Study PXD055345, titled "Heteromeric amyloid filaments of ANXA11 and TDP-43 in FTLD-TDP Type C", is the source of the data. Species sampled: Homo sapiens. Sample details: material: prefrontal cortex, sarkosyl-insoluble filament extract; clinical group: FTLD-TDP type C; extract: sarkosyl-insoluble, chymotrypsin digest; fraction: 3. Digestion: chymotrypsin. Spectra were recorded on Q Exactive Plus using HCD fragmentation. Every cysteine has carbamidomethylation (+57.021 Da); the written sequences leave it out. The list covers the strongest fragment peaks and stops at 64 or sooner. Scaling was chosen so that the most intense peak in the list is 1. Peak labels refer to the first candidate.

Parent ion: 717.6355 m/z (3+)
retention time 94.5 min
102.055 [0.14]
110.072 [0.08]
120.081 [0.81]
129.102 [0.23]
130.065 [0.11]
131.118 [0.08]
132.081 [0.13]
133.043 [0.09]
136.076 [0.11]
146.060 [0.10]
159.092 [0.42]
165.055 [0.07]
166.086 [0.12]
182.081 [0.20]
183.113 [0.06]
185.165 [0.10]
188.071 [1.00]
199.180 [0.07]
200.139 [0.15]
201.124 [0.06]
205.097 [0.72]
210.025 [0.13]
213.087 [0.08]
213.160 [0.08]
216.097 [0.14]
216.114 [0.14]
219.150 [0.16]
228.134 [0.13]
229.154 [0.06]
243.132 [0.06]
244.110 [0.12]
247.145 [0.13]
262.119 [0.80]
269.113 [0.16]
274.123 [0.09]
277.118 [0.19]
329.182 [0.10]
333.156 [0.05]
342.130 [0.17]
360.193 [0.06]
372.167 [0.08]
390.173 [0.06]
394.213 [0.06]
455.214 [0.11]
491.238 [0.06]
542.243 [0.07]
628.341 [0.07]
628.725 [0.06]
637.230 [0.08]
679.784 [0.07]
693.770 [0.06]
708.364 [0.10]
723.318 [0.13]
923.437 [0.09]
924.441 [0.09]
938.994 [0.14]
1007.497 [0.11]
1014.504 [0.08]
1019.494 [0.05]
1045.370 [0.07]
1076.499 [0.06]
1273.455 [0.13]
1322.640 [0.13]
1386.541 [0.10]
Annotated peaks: 102.055 immonium E, 110.072 immonium H, 120.081 immonium F, 133.043 immonium C(cam), 159.092 immonium W, 205.097 y1+, 228.134 internal-GGL, 244.110 y2-H2O+, 262.119 y2+, 274.123 b2+, 333.156 y3+, 372.167 y4-H2O+, 390.173 y4+, 637.230 b11++, 693.770 b12++, 1045.370 b8+, 1273.455 b11+, 1386.541 b12+
Top hit: LCHESCEENGGLFEVGAGW
Match probability: 0.90
Mods: only the fixed ones
Formula: C91H131N25O32S2
Error: +0.6 ppm
Matched intensity: 41%
Bonds covered: 8 of 18
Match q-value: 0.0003
Protein match: Peroxisomal multifunctional enzyme type 2 (HSD17B4, P51659)
Neutral mass: 2149.885 Da
Residues the ladder does not order: L1-C2, H3-E8, N9-G11, F13-V15